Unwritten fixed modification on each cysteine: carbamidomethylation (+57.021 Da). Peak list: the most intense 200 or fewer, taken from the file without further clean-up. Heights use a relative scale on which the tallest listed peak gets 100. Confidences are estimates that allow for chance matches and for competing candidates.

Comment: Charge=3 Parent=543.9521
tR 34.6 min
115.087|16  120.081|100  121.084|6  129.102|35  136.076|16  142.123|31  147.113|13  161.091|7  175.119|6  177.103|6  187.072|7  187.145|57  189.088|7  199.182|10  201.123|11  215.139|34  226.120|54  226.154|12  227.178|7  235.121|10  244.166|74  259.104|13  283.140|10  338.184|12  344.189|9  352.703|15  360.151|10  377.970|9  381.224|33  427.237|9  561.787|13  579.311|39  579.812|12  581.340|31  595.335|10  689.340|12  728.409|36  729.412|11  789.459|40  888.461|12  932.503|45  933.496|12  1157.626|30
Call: ITSGNPQGFFSIHPK
Estimated confidence: confident
Modifications: none; Monoisotopic mass: 1628.8311 Da; Mass error: +2.1 ppm; Share of listed intensity explained: 71%; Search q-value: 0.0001; Source protein: FAT atypical cadherin 1 (Fat1, A0A1L1SQU7); Species: Mus musculus; Precursor neutral mass: 1628.834 Da
Peak labels:
| m/z | ion |
|---|---|
| 120.08 | imm. F |
| 244.17 | y2+ |
| 187.15 | a2+ |
| 226.12 | internal PQ |
| 932.50 | y8+ |
| 579.31 | y10++ |
| 728.41 | y6+ |
| 129.10 | y1-H2O+ |
| 215.14 | b2+ |
| 381.22 | y3+ |
| 581.34 | y5+ |
| 147.11 | y1+ |
| 259.10 | internal SGN |
| 579.81 | y10++ isotope |
| 226.15 | y2-H2O+ |
| 338.18 | internal SIH |
| 729.41 | y6+ isotope |
| 201.12 | internal SI |
| 360.15 | internal TSGN |
| 235.12 | internal HP |
| 283.14 | internal PQG |
| 189.09 | internal TS |
| 161.09 | internal TS-CO |
| 121.08 | imm. F isotope |

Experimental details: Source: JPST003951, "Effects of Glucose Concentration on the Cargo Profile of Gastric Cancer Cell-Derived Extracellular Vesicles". Sample origin: Mus musculus. Experimental condition: strain: GAN-KP gastric cancer cells; material: extracellular vesicles from conditioned medium. Enzymatic digestion was performed using trypsin. The data come from Q Exactive.